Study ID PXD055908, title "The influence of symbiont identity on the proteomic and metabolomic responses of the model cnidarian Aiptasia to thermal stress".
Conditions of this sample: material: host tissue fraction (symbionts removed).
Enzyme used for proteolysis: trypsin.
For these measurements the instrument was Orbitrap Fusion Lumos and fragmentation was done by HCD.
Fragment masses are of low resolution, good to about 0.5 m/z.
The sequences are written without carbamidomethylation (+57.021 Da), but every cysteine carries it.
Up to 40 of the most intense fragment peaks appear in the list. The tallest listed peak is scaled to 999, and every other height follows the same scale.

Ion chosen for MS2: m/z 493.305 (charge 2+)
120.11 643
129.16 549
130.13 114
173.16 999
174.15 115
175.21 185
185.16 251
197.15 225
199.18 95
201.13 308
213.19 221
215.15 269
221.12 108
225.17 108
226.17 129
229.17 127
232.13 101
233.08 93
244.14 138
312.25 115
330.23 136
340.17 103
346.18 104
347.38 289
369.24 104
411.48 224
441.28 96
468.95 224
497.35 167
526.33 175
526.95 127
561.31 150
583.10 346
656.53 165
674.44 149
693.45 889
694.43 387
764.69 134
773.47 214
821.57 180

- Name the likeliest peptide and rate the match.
  VLVLLTDGR (0.99)

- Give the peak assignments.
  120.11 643 ?
129.16 549 ?
130.13 114 ?
173.16 999 ?
174.15 115 ?
175.21 185 y1
185.16 251 a2
197.15 225 ?
199.18 95 ?
201.13 308 ?
213.19 221 b2
215.15 269 y2-NH3
221.12 108 ?
225.17 108 ?
226.17 129 ?
229.17 127 ?
232.13 101 y2
233.08 93 ?
244.14 138 ?
312.25 115 b3
330.23 136 ?
340.17 103 ?
346.18 104 ?
347.38 289 ?
369.24 104 ?
411.48 224 ?
441.28 96 ?
468.95 224 ?
497.35 167 ?
526.33 175 ?
526.95 127 ?
561.31 150 y5
583.10 346 ?
656.53 165 ?
674.44 149 y6
693.45 889 ?
694.43 387 ?
764.69 134 ?
773.47 214 y7
821.57 180 ?

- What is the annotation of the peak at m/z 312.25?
  m/z 312.25 is labelled b3, which refers to the first 3 residues (VLV), charge 1+.

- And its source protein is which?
  Collagen alpha-4(VI) chain-like (A0A913Y640), residues 1179 to 1187 (other genes whose proteins hold it: 4).

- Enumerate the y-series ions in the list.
  y1, y2, y5, y6 and y7.